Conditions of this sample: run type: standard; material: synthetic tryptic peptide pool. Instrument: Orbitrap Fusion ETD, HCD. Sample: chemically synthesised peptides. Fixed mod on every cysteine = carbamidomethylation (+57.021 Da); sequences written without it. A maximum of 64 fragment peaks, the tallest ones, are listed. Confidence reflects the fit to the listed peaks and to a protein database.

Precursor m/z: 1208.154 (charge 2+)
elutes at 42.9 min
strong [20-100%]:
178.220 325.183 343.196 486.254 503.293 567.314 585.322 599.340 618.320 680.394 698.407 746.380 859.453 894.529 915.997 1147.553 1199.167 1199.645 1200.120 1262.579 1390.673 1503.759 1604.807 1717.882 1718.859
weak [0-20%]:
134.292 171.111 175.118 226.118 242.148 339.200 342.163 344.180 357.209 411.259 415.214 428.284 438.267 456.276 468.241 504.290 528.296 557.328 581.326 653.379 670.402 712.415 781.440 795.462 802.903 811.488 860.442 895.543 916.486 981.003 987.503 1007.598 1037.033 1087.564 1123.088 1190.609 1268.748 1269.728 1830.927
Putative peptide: VAATLEILTLKDCQIQDSQLR, 0.99
Mods: only the fixed ones; Molecular formula: C103H179N29O35S; Theoretical neutral mass: 2414.2839 Da; Share of listed intensity explained: 86%; Backbone bonds with an ion: 17 of 20
Marked peaks: 171.11 is b2, 175.12 is y1, 242.15 is b3, 325.18 is b4-H2O, 343.20 is b4, 344.18 is TLE internal, 357.21 is LKD internal, 415.21 is ATLE internal, 428.28 is a5, 438.27 is b5-H2O, 456.28 is b5, 486.25 is y4-NH3, 503.29 is y4, 504.29 is y4 isotope, 557.33 is a6, 567.31 is b6-H2O, 585.32 is b6, 618.32 is y5, 670.40 is a7, 680.39 is b7-H2O, 698.41 is b7, 746.38 is y6, 802.90 is y13++, 811.49 is b8, 859.45 is y7, 860.44 is y7 isotope, 894.53 is b9-H2O, 895.54 is b9-H2O isotope, 916.00 is y15++, 916.49 is y15++ isotope, 987.50 is y8, 1007.60 is b10-H2O, 1037.03 is y17++, 1087.56 is y18++, 1123.09 is y19++, 1147.55 is y9, 1199.17 is prec-H2O++, 1199.65 is prec-NH3++, 1262.58 is y10, 1268.75 is b12, 1390.67 is y11, 1503.76 is y12, 1604.81 is y13, 1717.88 is y14, 1718.86 is y14 isotope, 1830.93 is y15